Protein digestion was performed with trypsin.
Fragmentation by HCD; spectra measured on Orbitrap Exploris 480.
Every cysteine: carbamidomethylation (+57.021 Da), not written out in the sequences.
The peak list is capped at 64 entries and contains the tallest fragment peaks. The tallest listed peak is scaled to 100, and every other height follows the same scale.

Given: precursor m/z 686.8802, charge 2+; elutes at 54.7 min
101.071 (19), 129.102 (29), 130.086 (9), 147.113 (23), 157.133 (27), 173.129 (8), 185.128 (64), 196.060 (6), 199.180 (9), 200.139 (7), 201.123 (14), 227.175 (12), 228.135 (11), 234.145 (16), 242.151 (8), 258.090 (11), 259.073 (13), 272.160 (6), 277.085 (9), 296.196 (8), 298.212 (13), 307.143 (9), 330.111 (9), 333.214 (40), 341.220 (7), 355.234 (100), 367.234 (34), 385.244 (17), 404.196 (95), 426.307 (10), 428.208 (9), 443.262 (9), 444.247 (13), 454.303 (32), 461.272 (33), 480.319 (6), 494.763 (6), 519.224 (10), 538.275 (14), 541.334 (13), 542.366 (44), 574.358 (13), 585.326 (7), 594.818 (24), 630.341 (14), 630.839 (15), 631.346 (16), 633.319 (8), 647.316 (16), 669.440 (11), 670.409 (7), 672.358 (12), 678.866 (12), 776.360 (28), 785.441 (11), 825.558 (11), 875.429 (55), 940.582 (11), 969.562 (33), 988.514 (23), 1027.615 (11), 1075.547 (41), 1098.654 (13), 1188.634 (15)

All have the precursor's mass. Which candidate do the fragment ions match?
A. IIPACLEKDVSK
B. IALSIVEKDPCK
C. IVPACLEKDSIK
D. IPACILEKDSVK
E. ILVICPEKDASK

B

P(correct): 99%
Labelled peaks:
ion	m/z
y1+	147.113
y2+	307.143
y3+	404.196
y4+	519.224
y5+	647.316
y6+	776.360
y7+	875.429
y8+	988.514
y8++	494.763
y9+	1075.547
y9++	538.275
y10+	1188.634
y10++	594.818
y11++	630.341
b2+	185.128
b3+	298.212
b4+	385.244
b9+	969.562
y1-H2O+	129.102
y1-NH3+	130.086
b4-H2O+	367.234
b5-H2O+	480.319
a2+	157.133
internal LS-CO	173.129
internal LS	201.123
internal PC	258.090
internal ALS	272.160
y11++ isotope	630.839
y11++ 2nd isotope	631.346